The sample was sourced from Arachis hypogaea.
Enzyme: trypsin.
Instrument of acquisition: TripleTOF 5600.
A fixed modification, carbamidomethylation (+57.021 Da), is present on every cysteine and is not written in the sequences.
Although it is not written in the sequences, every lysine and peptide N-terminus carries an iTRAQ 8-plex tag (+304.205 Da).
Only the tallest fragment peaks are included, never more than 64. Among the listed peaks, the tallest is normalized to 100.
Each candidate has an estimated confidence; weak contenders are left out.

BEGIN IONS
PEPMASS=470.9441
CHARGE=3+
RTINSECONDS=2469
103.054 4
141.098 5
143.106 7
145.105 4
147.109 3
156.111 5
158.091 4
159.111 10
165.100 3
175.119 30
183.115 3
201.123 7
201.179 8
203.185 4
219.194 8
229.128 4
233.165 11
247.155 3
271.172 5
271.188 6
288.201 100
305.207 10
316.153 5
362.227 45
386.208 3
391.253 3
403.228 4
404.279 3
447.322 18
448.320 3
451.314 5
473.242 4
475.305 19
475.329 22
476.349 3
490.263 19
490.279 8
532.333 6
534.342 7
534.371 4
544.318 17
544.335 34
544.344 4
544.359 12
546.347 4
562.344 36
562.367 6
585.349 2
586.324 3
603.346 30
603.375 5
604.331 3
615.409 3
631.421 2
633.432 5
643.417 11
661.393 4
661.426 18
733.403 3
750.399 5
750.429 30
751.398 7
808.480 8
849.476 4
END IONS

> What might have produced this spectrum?
GLSVFISDIR
Confidence: very high

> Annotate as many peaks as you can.
158.091	y1-NH3
175.119	y1
201.123	LS internal
271.172	y2-NH3
288.201	y2
386.208	y3-NH3
403.228	y3
447.322	a2
473.242	y4-NH3
490.263	y4
544.335	b3-H2O
562.344	b3
586.324	y5-NH3
603.346	y5
643.417	b4-H2O
661.426	b4
750.429	y6
808.480	b5
849.476	y7